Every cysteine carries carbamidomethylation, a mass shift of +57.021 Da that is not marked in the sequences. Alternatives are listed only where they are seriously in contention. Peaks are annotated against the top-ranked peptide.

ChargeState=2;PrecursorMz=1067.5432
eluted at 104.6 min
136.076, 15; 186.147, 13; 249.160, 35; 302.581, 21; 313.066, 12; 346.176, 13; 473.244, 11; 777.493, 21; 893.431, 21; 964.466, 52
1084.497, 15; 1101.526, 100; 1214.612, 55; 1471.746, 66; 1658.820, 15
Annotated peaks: 473.244 y4+; 893.431 y7+ +LCF; 964.466 y8+ +A; 1101.526 y9+ +H; 1214.612 y10+ +I; 1471.746 y13+ +GSI; 1084.497 y9-NH3+; 346.176 b3-H2O+; 249.160 a2+; 136.076 imm(Y)
Ranked matches: {"LYSLDAGSIIHALCFSPNR": "90%"}
Calculated mass: 2133.0677 Da
Precursor mass error: +1.9 ppm
Share of listed intensity explained: 82%
Backbone bonds with an ion: 6 of 18
Protein: Guanine nucleotide-binding protein subunit beta-like protein (KK1_023814, A0A151TK95)
Location: 228-246
Protein's organism: Cajanus cajan

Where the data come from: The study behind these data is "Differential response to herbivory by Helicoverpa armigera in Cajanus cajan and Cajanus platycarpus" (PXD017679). The sample analysed here came from Cajanus cajan. Leaf protein extraction, FASP digestion with trypsin, C18 stage-tip cleanup, LC-MS/MS on Q Exactive HF. Sample details: material: leaf. The digesting enzyme was trypsin. Source instrument: Q Exactive HF.